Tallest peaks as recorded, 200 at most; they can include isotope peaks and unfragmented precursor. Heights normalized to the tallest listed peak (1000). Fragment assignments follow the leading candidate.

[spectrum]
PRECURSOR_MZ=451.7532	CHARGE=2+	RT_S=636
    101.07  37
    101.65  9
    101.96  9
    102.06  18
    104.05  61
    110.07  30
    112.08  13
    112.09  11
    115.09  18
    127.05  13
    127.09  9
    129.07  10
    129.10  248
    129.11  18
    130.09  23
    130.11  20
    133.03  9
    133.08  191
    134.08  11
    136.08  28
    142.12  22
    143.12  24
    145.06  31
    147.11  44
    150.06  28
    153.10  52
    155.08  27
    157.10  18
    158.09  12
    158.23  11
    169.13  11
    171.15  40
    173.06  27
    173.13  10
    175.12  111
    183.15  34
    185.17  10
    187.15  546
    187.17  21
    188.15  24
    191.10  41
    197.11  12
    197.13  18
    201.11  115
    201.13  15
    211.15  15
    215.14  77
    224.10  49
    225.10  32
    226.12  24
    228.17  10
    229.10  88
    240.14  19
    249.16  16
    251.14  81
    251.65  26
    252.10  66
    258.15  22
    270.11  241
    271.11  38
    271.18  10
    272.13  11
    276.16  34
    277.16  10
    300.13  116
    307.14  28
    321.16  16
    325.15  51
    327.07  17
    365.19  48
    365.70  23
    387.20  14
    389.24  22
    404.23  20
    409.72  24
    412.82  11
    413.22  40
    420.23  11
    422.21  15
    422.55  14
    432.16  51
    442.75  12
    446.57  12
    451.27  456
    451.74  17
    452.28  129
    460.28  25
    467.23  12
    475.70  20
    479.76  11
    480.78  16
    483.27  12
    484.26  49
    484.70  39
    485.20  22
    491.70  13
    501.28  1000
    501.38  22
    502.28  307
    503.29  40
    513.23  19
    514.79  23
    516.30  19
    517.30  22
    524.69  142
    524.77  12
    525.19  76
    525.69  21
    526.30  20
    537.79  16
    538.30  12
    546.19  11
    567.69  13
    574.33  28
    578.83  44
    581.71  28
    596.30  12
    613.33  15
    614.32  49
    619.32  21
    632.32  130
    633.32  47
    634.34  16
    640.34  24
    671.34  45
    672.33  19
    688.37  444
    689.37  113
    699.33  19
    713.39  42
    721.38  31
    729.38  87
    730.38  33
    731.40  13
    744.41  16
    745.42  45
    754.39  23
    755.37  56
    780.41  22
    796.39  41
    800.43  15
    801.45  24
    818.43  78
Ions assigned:
m/z 147.11: y1
m/z 389.24: y3
m/z 460.28: y4
m/z 574.33: y5
m/z 688.37: y6
m/z 801.45: y7
m/z 215.14: b2
m/z 129.10: y1-H2O
m/z 130.09: y1-NH3
m/z 258.15: y2-H2O
m/z 671.34: y6-NH3
m/z 197.13: b2-H2O
m/z 187.15: a2
m/z 442.75: precursor-H2O^2
m/z 300.13: int(NNA)
m/z 413.22: int(INNA)
m/z 102.06: imm. E
m/z 130.11: y1-H2O M+1
m/z 188.15: a2 M+1
m/z 689.37: y6 M+1
Candidate: TINNAIEK
Match probability: 99%
Calculated mass: 901.4869 Da
Precursor error: +5.5 ppm
Matched intensity: 25%
Bonds covered: 6 of 7
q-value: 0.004
From protein: Flagellin (SAMN02745219_02768, A0A1M6K292)
Protein positions: 315-322
Termini: one end was not made by the enzyme
Residues whose order the peaks leave open: I6-E7

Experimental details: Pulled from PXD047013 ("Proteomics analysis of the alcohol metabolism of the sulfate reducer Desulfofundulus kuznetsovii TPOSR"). Material from Desulfofundulus sp. TPOSR was analysed. The sample: strain: TPOSR (DSM 110707); genome: GCF_011393055.1; material: cells; treatment: methanol (20 mM) as electron donor; time: mid-exponential phase. Protease: trypsin. MS instrument: Orbitrap Exploris 480 | fragmentation: HCD.